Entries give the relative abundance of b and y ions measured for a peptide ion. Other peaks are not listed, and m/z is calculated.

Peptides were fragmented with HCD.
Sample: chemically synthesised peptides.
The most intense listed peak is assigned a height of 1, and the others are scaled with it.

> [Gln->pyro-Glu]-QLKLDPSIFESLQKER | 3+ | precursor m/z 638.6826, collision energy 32
667.359:1.00[y11^2]  760.431:0.73[y6]  889.474:0.62[y7]  878.498:0.58[b8]  1036.542:0.58[y8]  581.329:0.57[b5]
765.414:0.49[b7]  560.315:0.40[y4]  518.775:0.36[y8^2]  724.873:0.31[y12^2]  466.302:0.30[b4]  380.719:0.28[y6^2]
673.399:0.23[y5]  432.257:0.22[y3]  781.415:0.20[y13^2]  175.119:0.18[y1]  445.241:0.15[y7^2]  304.162:0.11[y2]
575.317:0.10[y9^2]  1025.567:0.09[b9]  618.833:0.08[y10^2]  353.218:0.07[b3]  1149.626:0.07[y9]  337.203:0.06[y5^2]
1154.609:0.06[b10]  383.211:0.05[b7^2]  845.462:0.05[y14^2]  513.287:0.04[b9^2]  1236.658:0.04[y10]  678.382:0.03[b6]
225.123:0.02[b2]  439.753:0.02[b8^2]  577.808:0.02[b10^2]  1241.641:0.02[b11]

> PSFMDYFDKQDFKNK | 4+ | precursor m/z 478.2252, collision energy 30
268.663:1.00[y4^2]  585.301:0.92[y9^2]  578.228:0.83[b5]  789.867:0.83[y12^2]  511.767:0.59[y8^2]  724.346:0.56[y11^2]
261.156:0.38[y2]  147.113:0.35[y1]  454.253:0.34[y7^2]  185.092:0.32[b2]  332.160:0.32[b3]  666.833:0.24[y10^2]
444.891:0.23[y10^3]  389.251:0.22[y3]  651.346:0.21[y5]  687.787:0.19[b11^2]  390.536:0.17[y9^3]  536.319:0.16[y4]
741.291:0.16[b6]  779.405:0.16[y6]  463.201:0.15[b4]  575.936:0.10[y13^3]  907.500:0.10[y7]  1022.527:0.10[y8]
390.206:0.09[y6^2]

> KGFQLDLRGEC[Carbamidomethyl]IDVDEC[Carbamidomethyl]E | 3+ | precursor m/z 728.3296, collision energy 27
938.449:1.00[b16^2]  873.928:0.89[b15^2]  766.880:0.72[b13^2]  308.091:0.67[y2]  816.414:0.56[b14^2]  148.060:0.52[y1]
709.366:0.24[b12^2]  1018.464:0.24[b17^2]  652.824:0.15[b11^2]  689.362:0.10[b6]  552.161:0.04[y4]  437.134:0.03[y3]
572.809:0.03[b10^2]  479.777:0.02[b8^2]  574.335:0.02[b5]

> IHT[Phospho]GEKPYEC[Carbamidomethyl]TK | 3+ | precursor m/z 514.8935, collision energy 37
797.350:1.00[y6]  251.150:0.65[b2]  700.297:0.48[y5]  399.179:0.40[y6^2]  408.191:0.29[y3]  537.234:0.27[y4]
147.113:0.12[y1]  248.160:0.12[y2]  463.226:0.10[y7^2]  925.445:0.10[y7]  556.258:0.09[y9^2]  618.228:0.08[b5]
1111.509:0.06[y9]  432.164:0.02[b3]  715.294:0.02[y11^2]  503.723:0.01[b8^2]

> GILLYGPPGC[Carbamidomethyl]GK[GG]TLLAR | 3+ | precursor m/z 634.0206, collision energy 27
642.348:1.00[y11^2]  670.859:0.62[y12^2]  752.390:0.47[y13^2]  284.197:0.43[b3]  1186.636:0.19[y10]  808.932:0.18[y14^2]
171.113:0.13[b2]  593.822:0.12[y10^2]  397.281:0.09[b4]  573.372:0.05[y5]  865.475:0.05[y15^2]  1089.583:0.05[y9]
246.156:0.04[y2]  872.531:0.04[y7]  175.119:0.03[y1]  359.240:0.03[y3]  560.344:0.03[b5]  617.366:0.03[b6]
472.324:0.02[y4]  545.295:0.02[y9^2]  1032.562:0.02[y8]  1283.689:0.02[y11]  1340.710:0.02[y12]  714.419:0.01[b7]
815.510:0.01[y6]

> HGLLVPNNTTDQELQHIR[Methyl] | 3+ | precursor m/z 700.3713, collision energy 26
790.395:1.00[y13^2]  520.324:0.89[b5]  839.929:0.27[y14^2]  421.256:0.26[b4]  953.013:0.21[y16^2]  981.524:0.21[y17^2]
1153.596:0.21[y9]  195.088:0.20[b2]  567.336:0.20[y4]  896.471:0.20[y15^2]  1052.548:0.18[y8]  680.420:0.17[y5]
308.172:0.15[b3]  809.463:0.15[y6]  439.278:0.14[y3]  899.448:0.14[b16^2]  469.264:0.12[y7^2]  189.135:0.11[y1]
710.347:0.11[b13^2]  473.759:0.10[b9^2]  845.463:0.09[b8]  937.521:0.09[y7]  684.847:0.08[y11^2]  302.219:0.07[y2]
627.826:0.07[y10^2]  731.420:0.07[b7]  955.990:0.07[b17^2]  1162.585:0.07[b11]  423.235:0.04[b8^2]  526.778:0.04[y8^2]
220.142:0.03[y3^2]  340.714:0.03[y5^2]  946.510:0.03[b9]

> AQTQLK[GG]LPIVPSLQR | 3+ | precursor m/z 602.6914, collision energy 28
600.346:1.00[y5]  909.552:0.34[y8]  300.677:0.27[y5^2]  699.415:0.23[y6]  455.279:0.14[y8^2]  200.103:0.11[b2]
897.515:0.10[b7]  542.293:0.07[b5]  503.294:0.06[y4]  784.431:0.06[b6]  812.499:0.06[y7]  803.986:0.05[y13^2]
1107.652:0.05[b9]  350.211:0.04[y6^2]  497.788:0.04[b8^2]  1022.636:0.04[y9]  1206.720:0.04[b10]  511.821:0.03[y9^2]
554.330:0.03[b9^2]  416.262:0.02[y3]  429.209:0.02[b4]  689.432:0.02[y11^2]  175.119:0.01[y1]  392.719:0.01[b6^2]
603.864:0.01[b10^2]  632.890:0.01[y10^2]  753.462:0.01[y12^2]

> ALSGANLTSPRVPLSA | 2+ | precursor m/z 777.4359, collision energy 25
927.526:1.00[y9]  739.446:0.81[y7]  826.478:0.62[y8]  387.224:0.43[y4]  1154.653:0.34[y11]  1040.610:0.31[y10]
627.346:0.29[b7]  1167.648:0.24[b12]  689.396:0.22[b14^2]  185.128:0.19[b2]  514.262:0.18[b6]  685.375:0.18[y14^2]
400.219:0.16[b5]  728.394:0.14[b8]  732.912:0.14[b15^2]  1282.711:0.11[y13]  1369.743:0.11[y14]  177.087:0.09[y2]
272.160:0.09[b3]  815.426:0.09[b9]  329.182:0.07[b4]  741.917:0.06[y15^2]  632.854:0.05[b13^2]  1068.580:0.05[b11]
1225.690:0.05[y12]  486.292:0.04[y5]

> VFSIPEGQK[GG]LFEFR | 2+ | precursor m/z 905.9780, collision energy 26
682.852:1.00[y10^2]  1364.696:0.96[y10]  334.176:0.40[b3]  247.144:0.15[b2]  739.394:0.12[y11^2]  782.910:0.12[y12^2]
1138.600:0.11[y8]  175.119:0.09[y1]  322.187:0.08[y2]  447.260:0.06[b4]  598.298:0.06[y4]  711.382:0.06[y5]
451.230:0.05[y3]  953.520:0.04[y6]  1267.643:0.04[y9]  569.804:0.03[y8^2]  856.444:0.03[y13^2]  1081.579:0.03[y7]
1564.812:0.03[y12]

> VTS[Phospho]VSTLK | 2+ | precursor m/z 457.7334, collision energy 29
714.343:1.00[y6]  201.123:0.91[b2]  448.277:0.85[y4]  147.113:0.63[y1]  547.345:0.58[y5]  815.391:0.54[y7]
408.199:0.45[y7^2]  260.197:0.26[y2]  361.245:0.20[y3]

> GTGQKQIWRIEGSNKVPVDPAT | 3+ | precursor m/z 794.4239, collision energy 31
288.155:1.00[y3]  891.984:0.96[b16^2]  1047.558:0.55[b19^2]  842.450:0.52[b15^2]  599.304:0.44[y6]  403.182:0.26[y4]
600.310:0.18[b6]  990.045:0.14[b18^2]  778.402:0.12[b14^2]  940.510:0.10[y9]  344.156:0.09[b4]  159.076:0.08[b2]
649.354:0.08[b11^2]  891.481:0.08[y16^2]  955.510:0.08[y17^2]  191.103:0.06[y2]  713.394:0.06[b7]  834.939:0.06[y15^2]
1019.558:0.06[y18^2]  120.066:0.05[y1]  528.291:0.05[b9^2]  698.372:0.05[y7]  721.381:0.04[b13^2]  1084.563:0.04[y11]
1297.701:0.04[b11]  472.251:0.03[b5]  741.899:0.03[y14^2]  826.467:0.03[y8]  899.473:0.03[b8]  1055.574:0.02[b9]
584.833:0.01[b10^2]  677.865:0.01[b12^2]

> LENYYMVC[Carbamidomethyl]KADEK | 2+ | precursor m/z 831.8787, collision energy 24
710.815:1.00[y11^2]  980.454:0.68[y8]  276.155:0.63[y2]  1143.517:0.53[y9]  1387.602:0.47[b11]  357.177:0.37[b3]
750.345:0.37[y6]  814.344:0.37[b6]  849.413:0.37[y7]  147.113:0.21[y1]  243.134:0.21[b2]  520.240:0.21[b4]
683.304:0.21[b5]  775.337:0.21[y12^2]  590.314:0.11[y5]  653.794:0.11[y10^2]  1272.575:0.11[b10]  1306.581:0.11[y10]
1516.645:0.11[b12]  391.182:0.05[y3]  462.219:0.05[y4]  572.262:0.05[y9^2]  758.826:0.05[b12^2]

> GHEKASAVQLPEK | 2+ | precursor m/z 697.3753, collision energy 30
373.208:1.00[y3]  195.088:0.68[b2]  324.130:0.48[b3]  1021.543:0.44[b10]  942.525:0.36[y9]  1070.620:0.36[y10]
871.488:0.32[y8]  1199.663:0.28[y11]  147.113:0.16[y1]  452.225:0.16[b4]  486.292:0.16[y4]  523.262:0.16[b5]
780.400:0.16[b8]  908.458:0.16[b9]  276.155:0.12[y2]  668.865:0.12[y12^2]  511.275:0.08[b10^2]  600.335:0.08[y11^2]
610.294:0.08[b6]  614.351:0.08[y5]  713.419:0.08[y6]  784.456:0.08[y7]